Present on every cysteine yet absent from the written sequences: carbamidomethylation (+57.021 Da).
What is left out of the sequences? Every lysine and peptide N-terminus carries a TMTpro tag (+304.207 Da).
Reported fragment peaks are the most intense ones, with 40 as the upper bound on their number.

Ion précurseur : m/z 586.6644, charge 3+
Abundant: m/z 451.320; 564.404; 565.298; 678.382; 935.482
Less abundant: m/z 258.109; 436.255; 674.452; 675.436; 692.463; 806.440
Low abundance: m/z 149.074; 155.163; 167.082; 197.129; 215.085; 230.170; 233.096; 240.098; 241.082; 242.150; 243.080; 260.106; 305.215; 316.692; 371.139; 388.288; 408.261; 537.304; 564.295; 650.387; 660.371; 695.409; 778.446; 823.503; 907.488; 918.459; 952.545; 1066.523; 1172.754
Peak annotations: 240.098 int QE-H2O | 242.150 int IQ | 258.109 int QE | 260.106 int MQ | 305.215 whole tag | 408.261 a1 | 436.255 b1 | 451.320 y1 | 537.304 a2 | 564.404 y2 | 565.298 b2 | 650.387 a3 | 660.371 b3-H2O | 674.452 y3-H2O | 675.436 y3-NH3 | 678.382 b3 | 692.463 y3 | 778.446 a4 | 806.440 b4 | 823.503 y4 | 907.488 a5 | 918.459 b5-NH3 | 935.482 b5 | 952.545 y5 | 1066.523 b6
Best candidate: MEIQEMQLK
Conf.: low
Alternative assignments: MELQEMQLK [low]
Leucine and isoleucine cannot be told apart here.

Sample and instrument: The biological source of the sample is Python bivittatus. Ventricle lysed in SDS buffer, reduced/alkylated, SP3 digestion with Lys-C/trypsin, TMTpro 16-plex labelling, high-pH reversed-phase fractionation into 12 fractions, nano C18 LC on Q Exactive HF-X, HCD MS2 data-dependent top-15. Proteolysis: trypsin. Instrument: Q Exactive HF-X. Where isotope peaks gave a fragment's charge, it was converted to its singly charged m/z.